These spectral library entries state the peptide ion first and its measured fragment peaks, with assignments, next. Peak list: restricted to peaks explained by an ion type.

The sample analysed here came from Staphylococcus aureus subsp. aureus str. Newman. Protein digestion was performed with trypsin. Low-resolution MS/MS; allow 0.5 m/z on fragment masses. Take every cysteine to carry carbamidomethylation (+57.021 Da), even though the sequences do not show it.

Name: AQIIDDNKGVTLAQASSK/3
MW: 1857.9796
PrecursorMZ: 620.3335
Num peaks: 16
200.1 5 b2
313.2 4 b3
392.3 2 y4
426.4 3 b4
520.3 6 y5
578.4 6 b11++
591.2 14 y6
602.4 21 y12++
659.9 3 y13++
704.6 4 y7
717.5 21 y14++
770.1 5 b15++
774.0 63 y15++
805.4 13 y8
830.5 100 y16++
1054.7 3 b10
Confidence in the match: almost certain, 99%